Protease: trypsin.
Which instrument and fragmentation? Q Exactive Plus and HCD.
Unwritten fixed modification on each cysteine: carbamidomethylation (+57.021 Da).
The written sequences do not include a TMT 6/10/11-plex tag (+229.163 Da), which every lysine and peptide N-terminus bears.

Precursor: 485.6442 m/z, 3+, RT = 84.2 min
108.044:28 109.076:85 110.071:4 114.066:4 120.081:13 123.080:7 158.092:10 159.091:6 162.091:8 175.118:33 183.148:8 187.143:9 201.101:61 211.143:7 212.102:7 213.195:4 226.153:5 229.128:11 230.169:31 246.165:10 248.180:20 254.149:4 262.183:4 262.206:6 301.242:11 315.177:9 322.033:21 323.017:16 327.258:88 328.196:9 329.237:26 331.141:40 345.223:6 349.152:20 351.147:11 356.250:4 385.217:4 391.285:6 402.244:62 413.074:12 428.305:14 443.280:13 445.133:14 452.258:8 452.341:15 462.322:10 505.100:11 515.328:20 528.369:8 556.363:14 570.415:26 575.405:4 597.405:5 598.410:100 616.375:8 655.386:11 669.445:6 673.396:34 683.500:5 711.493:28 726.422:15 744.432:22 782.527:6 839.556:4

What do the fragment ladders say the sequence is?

Precursor: m/z 485.6442; charge: 3+; neutral mass: 1453.911 Da.

In the y series, reading runs from the C-terminus and begins at water plus a proton (19.018):
y1 175.118: +156.100 = R
y3 345.223: +170.105 = a gap consistent with A + V, or G + L/I
y4 402.244: +57.021 = G
y5 515.328: +113.084 = L/I
y6 616.375: +101.047 = T
y7 673.396: +57.021 = G
y8 744.432: +71.036 = A
From the last y ion to the whole peptide (MH+): 710.49 = a stretch that the mass alone does not identify

b series, N-terminal end first, starting from the mass of a proton (1.007):
b1 329.237: +328.230 = V with the terminal +229.16
b2 428.305: +99.068 = V
b4 598.410: +170.105 = a gap consistent with A + V, or G + L/I
b5 711.493: +113.083 = L/I
b6 782.527: +71.034 = A
b7 839.556: +57.029 = G

Combined: VV[170.105 Da]LAGTLG[170.105 Da]R. These steps give only the mass of each gap. Leu and Ile weigh the same, so both are written L.

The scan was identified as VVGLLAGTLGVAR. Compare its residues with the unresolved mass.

Gap 170.105 -> GL (170.106)
Gap 170.105 -> VA (170.106)
The whole peptide comes to 1453.918 Da, against 1453.911 measured.

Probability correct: 99%
Ions assigned:
158.092	y1-NH3
175.118	y1
229.128	y2-NH3
230.169	tag ion
301.242	a1
328.196	y3-NH3
329.237	b1
345.223	y3
385.217	y4-NH3
402.244	y4
428.305	b2
515.328	y5
570.415	a4
598.410	b4
616.375	y6
655.386	y7-H2O
673.396	y7
683.500	a5
711.493	b5
726.422	y8-H2O
744.432	y8
782.527	b6
839.556	b7